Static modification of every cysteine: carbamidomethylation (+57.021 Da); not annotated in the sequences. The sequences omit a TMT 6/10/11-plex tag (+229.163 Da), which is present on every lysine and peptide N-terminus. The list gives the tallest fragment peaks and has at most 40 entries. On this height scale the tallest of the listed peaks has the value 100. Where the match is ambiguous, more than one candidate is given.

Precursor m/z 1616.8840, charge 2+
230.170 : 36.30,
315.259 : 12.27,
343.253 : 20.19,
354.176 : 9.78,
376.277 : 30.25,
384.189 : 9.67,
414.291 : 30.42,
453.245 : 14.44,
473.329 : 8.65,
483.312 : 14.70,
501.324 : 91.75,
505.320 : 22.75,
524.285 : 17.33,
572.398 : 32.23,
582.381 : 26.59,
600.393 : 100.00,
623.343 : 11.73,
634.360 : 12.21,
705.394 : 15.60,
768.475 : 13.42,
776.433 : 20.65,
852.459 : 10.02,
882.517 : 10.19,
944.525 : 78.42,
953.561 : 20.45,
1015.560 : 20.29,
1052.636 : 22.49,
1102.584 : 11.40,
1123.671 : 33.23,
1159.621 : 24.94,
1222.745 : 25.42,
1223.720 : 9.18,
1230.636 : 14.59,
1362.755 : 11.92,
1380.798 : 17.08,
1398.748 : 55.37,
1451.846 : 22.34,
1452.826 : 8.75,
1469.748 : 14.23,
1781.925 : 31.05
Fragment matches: 376.277 = y1 +K | 505.320 = y2 +E | 634.360 = y3 +E | 705.394 = y4 +A | 776.433 = y5 +A | 944.525 = y7 +PA | 1015.560 = y8 +A | 1102.584 = y9 +S | 1159.621 = y10 +G | 1230.636 = y11 +A | 1398.748 = y13 +PA | 1781.925 = y18 | 343.253 = b1 +L | 414.291 = b2 +A | 501.324 = b3 +S | 600.393 = b4 +V | 768.475 = b6 +PA | 882.517 = b8 +GG | 953.561 = b9 +A | 1052.636 = b10 +V | 1123.671 = b11 +A | 1222.745 = b12 +V | 1380.798 = b14 +SA | 1451.846 = b15 +A | 483.312 = b3-H2O | 582.381 = b4-H2O | 315.259 = a1 | 473.329 = a3 | 572.398 = a4 | 354.176 = internal PAGGA | 384.189 = internal PGSAA | 453.245 = internal PAGGAV | 230.170 = cleaved tag
Peptide matches:
1. LASVPAGGAVAVSAAPGSAAPAAGSAPAAAEEK	firm, 99%
From protein: Large ribosomal subunit protein P2 (RPLP2, P05387) | Protein positions: 62-94 | Species: Homo sapiens | Stretches of unproven order: P5-A6, S13-A14, P16-A20, P21-A22, P27-A28

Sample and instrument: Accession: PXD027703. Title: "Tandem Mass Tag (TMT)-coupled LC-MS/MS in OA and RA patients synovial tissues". This sample is of Homo sapiens origin. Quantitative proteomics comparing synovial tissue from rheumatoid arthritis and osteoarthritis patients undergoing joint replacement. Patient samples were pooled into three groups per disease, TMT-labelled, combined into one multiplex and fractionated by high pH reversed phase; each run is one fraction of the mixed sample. The sample: run type: fraction series; material: synovial tissue; mixed groups: rheumatoid arthritis pools and osteoarthritis pools; extract: high pH reversed-phase peptide fraction. The proteins underwent trypsin digestion. Instrument used: Q Exactive. Fragmentation used: HCD.